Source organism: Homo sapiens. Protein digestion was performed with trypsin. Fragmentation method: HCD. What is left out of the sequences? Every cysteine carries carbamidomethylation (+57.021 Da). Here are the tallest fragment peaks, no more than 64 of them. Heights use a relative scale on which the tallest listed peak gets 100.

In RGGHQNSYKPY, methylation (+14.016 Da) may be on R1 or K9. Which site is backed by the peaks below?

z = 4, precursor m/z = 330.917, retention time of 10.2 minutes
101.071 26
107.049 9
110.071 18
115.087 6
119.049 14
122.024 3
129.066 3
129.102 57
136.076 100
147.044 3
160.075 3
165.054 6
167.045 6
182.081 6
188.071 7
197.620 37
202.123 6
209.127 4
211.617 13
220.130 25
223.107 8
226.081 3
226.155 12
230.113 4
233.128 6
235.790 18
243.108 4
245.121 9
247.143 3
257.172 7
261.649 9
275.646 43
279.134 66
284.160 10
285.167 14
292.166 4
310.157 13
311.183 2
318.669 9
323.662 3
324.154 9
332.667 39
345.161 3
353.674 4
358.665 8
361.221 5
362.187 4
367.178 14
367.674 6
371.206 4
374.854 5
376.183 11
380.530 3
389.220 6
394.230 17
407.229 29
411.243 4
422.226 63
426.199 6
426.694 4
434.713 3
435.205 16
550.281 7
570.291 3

Checked against b5²⁺ at 275.646, b6²⁺ at 332.667 and b4 at 422.226: R1 fits, no fit for K9. The modification is located at R1, i.e. R(me)GGHQNSYKPY.

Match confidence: almost certain
Fragment assignments: 136.076 imm. Y; 279.134 y2; 422.226 b4; 275.646 b5²⁺; 332.667 b6²⁺; 407.229 y3; 101.071 imm. Q; 110.071 imm. H; 394.230 a4; 285.167 b3; 367.178 b7-H2O²⁺; 211.617 b4²⁺; 226.155 int KP; 376.183 b7²⁺; 324.154 b6-NH3²⁺; 257.172 a3; 550.281 b5; 367.674 b7-NH3²⁺; 182.081 y1; 389.220 y3-H2O; 292.166 int YK; 243.108 int QN; 380.530 b10³⁺; 323.662 b6-H2O²⁺; 570.291 y4